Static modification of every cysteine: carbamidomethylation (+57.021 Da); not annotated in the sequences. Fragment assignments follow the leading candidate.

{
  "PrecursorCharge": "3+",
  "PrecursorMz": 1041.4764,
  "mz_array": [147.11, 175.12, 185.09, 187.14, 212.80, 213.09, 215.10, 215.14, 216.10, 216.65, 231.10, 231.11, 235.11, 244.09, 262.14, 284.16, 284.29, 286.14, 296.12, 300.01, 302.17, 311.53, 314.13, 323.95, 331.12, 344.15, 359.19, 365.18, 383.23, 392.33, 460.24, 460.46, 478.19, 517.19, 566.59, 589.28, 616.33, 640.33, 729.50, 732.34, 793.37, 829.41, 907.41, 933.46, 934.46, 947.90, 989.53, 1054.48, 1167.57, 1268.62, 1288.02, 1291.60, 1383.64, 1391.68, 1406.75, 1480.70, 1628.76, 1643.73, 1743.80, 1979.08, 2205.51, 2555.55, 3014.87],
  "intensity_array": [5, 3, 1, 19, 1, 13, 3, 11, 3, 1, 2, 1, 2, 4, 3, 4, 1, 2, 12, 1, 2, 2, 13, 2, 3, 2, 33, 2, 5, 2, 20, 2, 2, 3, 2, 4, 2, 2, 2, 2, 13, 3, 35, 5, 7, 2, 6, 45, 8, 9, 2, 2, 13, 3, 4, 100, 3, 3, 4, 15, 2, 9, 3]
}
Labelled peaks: 1480.70 -> y_13, 1054.48 -> y_9, 907.41 -> y_8, 359.19 -> y_3, 460.24 -> y_4, 187.14 -> a_2, 1383.64 -> y_12, 793.37 -> y_7, 213.09 -> internal-PD, 314.13 -> internal-PDT, 296.12 -> internal-PDT-H2O, 215.14 -> b_2, 1268.62 -> y_11, 1167.57 -> y_10, 383.23 -> b_4-H2O, 147.11 -> y_1, 589.28 -> y_5, 244.09 -> internal-DQ, 284.16 -> b_3-H2O, 262.14 -> y_2, 331.12 -> internal-NTD, 216.10 -> internal-NT, 616.33 -> b_6, 302.17 -> b_3, 231.10 -> internal-ET, 286.14 -> y_5-H2O^2+, 478.19 -> internal-NTDF, 185.09 -> internal-PD-CO
Leading candidate: TLSVNTDFTSDQADFPDTLFNGFETPDK
Assignment confidence: high, 99%
Mods: none
Theoretical neutral mass: 3121.4040 Da
Error: +1.1 ppm
Intensity explained: 78%
Cleavages seen: 15 of 27
Protein: Double-stranded RNA-specific editase 1 (Adarb1, Q91ZS8)
Location: 158-185
Organism: Mus musculus
Measured neutral mass: 3121.407 Da

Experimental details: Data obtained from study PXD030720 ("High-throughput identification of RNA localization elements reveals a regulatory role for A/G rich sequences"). Species sampled: Mus musculus. The study identifies RNA sequence elements in mouse 3′ UTRs that direct transcripts to neurites, using a massively parallel reporter assay in neuronal cell lines. Proteins binding the identified localization elements were found by pull-down with desthiobiotinylated RNA probes from lysates of differentiated CAD or N2a cells, followed by LC-MS/MS. The sample: material: RNA pull-down eluate from differentiated neuronal cell lysate; extract: desthiobiotinylated RNA affinity purification. Protein cleavage by trypsin. Analysis was carried out on Q Exactive HF. The software merged each recognised isotope cluster into one peak at charge 1.